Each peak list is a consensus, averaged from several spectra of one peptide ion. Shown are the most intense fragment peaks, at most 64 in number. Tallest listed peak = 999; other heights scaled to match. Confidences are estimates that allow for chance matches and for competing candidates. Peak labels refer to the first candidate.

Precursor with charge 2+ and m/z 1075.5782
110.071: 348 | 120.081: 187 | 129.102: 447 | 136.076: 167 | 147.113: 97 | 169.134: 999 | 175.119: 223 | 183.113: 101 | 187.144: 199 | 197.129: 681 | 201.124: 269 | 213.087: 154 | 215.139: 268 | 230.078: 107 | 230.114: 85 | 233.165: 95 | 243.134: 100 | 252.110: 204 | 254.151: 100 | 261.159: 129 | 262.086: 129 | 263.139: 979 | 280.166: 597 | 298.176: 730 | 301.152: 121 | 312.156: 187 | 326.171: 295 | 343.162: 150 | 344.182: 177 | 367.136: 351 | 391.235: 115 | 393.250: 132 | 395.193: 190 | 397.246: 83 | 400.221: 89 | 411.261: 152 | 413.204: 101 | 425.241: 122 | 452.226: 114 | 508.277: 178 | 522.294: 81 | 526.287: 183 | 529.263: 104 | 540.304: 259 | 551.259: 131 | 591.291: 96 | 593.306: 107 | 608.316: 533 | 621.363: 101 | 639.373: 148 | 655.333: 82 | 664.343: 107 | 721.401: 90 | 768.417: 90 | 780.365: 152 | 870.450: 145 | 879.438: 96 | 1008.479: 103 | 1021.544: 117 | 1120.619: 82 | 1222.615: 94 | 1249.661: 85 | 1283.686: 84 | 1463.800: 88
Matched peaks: y2 (263.139), a3 (298.176), HND internal (367.136), imm H (110.071), b3 (326.171), a2 (201.124), PVTLE internal (540.304), DPV internal (312.156), imm F (120.081), b5 (526.287), b5-H2O (508.277), TLE internal (344.182), PVTL internal (411.261), NDL internal (343.162), b6 (639.373), y7 (870.450), b4 (425.241), TQA internal (301.152), y3 (391.235), DPVT internal (413.204), b6-H2O (621.363), b7 (768.417), VTQA internal (400.221), y11 (1283.686), a4 (397.246)
Possible peptides:
1. LDPVTLEVTQAIHNDLKPF | firm, 99%
PTMs: none
Explained intensity: 43%
Protein: Uncharacterized protein YncE (yncE, P76116)
Taxon: Escherichia coli

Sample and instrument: Sample species: Escherichia coli. The fragmentation method was HCD.